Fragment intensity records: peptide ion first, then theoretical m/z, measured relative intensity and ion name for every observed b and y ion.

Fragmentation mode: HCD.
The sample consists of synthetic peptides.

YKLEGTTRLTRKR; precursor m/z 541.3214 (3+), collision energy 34
665.899/100 [y11 2+] 609.357/31 [y10 2+] 544.836/20 [y9 2+] 292.166/13 [b2] 729.947/11 [y12 2+]
175.119/10 [y1] 475.259/10 [b8 2+] 405.250/6 [b3] 531.801/4 [b9 2+] 724.423/4 [b12 2+]
303.214/1 [y2]

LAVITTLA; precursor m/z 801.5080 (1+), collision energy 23
712.460/100 [b7] 599.376/57 [b6] 498.329/22 [b5] 397.281/16 [b4] 518.318/12 [y5]
405.234/11 [y4] 284.197/8 [b3] 617.387/3 [y6] 203.139/1 [y2]

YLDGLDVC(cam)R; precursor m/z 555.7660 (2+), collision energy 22
834.377/100 [y7] 277.155/43 [b2] 549.245/25 [y4] 719.350/21 [y6] 392.182/13 [b3]
947.461/7 [y8] 434.218/6 [y3] 449.203/6 [b4] 562.287/5 [b5] 662.329/5 [y5]
335.150/4 [y2] 474.234/4 [y8 2+] 175.119/2 [y1] 417.692/2 [y7 2+] 677.314/2 [b6]

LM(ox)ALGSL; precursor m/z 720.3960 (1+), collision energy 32
332.164/100 [b3] 261.127/52 [b2] 445.248/11 [b4] 276.155/7 [y3] 219.134/4 [y2]
460.277/4 [y5] 589.301/4 [b6] 389.239/3 [y4] 502.269/3 [b5] 607.312/3 [y6]
132.102/2 [y1]